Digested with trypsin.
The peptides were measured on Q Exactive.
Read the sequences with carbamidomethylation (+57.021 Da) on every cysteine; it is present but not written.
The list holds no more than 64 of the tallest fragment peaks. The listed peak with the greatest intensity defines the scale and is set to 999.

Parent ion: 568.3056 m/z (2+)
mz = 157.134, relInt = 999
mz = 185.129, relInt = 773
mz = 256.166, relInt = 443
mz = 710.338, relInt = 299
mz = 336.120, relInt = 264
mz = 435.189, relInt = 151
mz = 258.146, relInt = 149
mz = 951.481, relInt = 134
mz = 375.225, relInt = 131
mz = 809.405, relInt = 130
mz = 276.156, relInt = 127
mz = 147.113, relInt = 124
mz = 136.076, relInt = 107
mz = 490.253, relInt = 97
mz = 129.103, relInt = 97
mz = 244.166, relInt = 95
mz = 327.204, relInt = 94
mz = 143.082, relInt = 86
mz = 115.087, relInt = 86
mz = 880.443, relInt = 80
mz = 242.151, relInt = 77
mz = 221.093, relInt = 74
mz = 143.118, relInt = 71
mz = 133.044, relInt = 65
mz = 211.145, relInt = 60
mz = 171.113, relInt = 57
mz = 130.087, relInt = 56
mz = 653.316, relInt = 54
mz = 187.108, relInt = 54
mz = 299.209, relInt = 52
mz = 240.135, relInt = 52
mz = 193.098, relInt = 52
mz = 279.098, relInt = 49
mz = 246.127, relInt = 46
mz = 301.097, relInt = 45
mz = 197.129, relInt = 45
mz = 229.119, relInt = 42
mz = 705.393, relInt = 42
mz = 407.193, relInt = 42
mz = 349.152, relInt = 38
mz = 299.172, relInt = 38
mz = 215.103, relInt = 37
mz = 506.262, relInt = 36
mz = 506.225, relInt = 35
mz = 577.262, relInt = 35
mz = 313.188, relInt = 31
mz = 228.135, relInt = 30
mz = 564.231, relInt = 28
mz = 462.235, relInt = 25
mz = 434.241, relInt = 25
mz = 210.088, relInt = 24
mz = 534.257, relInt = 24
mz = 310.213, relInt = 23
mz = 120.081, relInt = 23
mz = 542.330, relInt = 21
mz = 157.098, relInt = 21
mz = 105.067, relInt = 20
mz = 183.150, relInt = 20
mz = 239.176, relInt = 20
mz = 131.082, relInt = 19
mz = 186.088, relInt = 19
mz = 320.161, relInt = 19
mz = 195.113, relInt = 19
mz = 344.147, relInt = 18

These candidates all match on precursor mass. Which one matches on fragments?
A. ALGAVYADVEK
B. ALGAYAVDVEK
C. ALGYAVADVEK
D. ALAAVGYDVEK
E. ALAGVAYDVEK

D, namely ALAAVGYDVEK.

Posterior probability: 0.99
Fragment annotation:
m/z 157.134: a(2)
m/z 185.129: b(2)
m/z 256.166: b(3)
m/z 710.338: y(6)
m/z 336.120: int(GYD)
m/z 435.189: int(VGYD)
m/z 258.146: y(2)-H2O
m/z 951.481: y(9)
m/z 375.225: y(3)
m/z 809.405: y(7)
m/z 276.156: y(2)
m/z 147.113: y(1)
m/z 136.076: Y immonium
m/z 490.253: y(4)
m/z 129.103: y(1)-H2O
m/z 327.204: b(4)
m/z 143.082: int(AA)
m/z 115.087: int(AA-CO)
m/z 880.443: y(8)
m/z 242.151: int(AAV)
m/z 221.093: int(GY)
m/z 143.118: int(AV-CO)
m/z 171.113: int(AV)
m/z 130.087: y(1)-NH3
m/z 653.316: y(5)
m/z 187.108: int(DV-CO)
m/z 299.209: a(4)
m/z 193.098: int(GY-CO)
m/z 279.098: int(YD)
m/z 229.119: int(VE)
m/z 299.172: int(AAVG)
m/z 215.103: int(DV)
m/z 228.135: int(AVG)
m/z 157.098: int(VG)
m/z 320.161: int(VGY)
m/z 344.147: int(DVE)